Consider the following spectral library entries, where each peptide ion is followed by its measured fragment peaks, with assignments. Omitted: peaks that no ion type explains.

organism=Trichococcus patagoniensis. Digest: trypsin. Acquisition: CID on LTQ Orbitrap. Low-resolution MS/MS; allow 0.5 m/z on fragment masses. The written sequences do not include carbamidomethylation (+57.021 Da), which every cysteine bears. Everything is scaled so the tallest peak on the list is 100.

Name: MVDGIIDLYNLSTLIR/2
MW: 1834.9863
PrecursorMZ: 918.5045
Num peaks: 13
589.45 92 y5
816.35 33 y7
857.32 28 b8
909.55 43 prec-H2O^2
979.56 46 y8
1092.54 76 y9
1207.41 100 y10
1230.40 49 b11-NH3
1247.27 33 b11
1320.47 39 y11
1334.36 43 b12
1435.44 33 b13
1548.73 24 b14
Probability correct: 0.99

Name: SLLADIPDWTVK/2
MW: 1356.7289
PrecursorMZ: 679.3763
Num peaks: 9
385.01 4 b4
482.10 8 b5-H2O
500.07 9 b5
579.05 17 y10^2
613.11 54 b6
745.02 100 y6
858.33 18 y7
973.27 47 y8
1157.33 4 y10
Probability correct: 0.99

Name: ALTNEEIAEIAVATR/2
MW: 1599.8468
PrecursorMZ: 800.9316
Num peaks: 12
347.06 25 y3
446.35 37 y4
658.25 19 b6
759.25 52 y7
771.30 42 b7
791.55 100 prec-H2O^2
830.24 52 y8
953.36 23 b9-H2O
954.43 24 b9-NH3
1236.46 16 b12-H2O
1254.35 41 b12
1398.54 16 y13-H2O or a14
Probability correct: 0.99

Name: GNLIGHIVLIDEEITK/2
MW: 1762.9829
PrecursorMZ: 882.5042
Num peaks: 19
370.23 8 a4
574.04 7 b6-H2O
592.29 23 b6
804.32 12 b8
847.41 14 y7
873.44 9 prec-H2O^2
917.30 10 b9
960.32 38 y8
1030.55 23 b10
1059.44 100 y9
1060.54 8 y9 13C
1145.40 42 b11
1146.41 5 b11 13C
1172.49 35 y10
1274.49 14 b12
1309.63 6 y11
1366.59 44 y12
1403.75 16 b13
1479.83 8 y13
Probability correct: 0.99

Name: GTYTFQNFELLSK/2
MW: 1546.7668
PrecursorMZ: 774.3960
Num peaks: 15
321.99 14 b3
570.26 17 b5
589.14 15 y5
613.86 14 y10^2
695.15 100 y11^2
765.47 100 prec-H2O^2
795.11 13 b7-NH3
850.36 42 y7
978.33 39 y8
979.25 12 y8 13C
1088.27 25 b9
1125.55 86 y9
1126.51 15 y9 13C
1183.23 16 b10-H2O
1226.36 36 y10
Probability correct: 0.99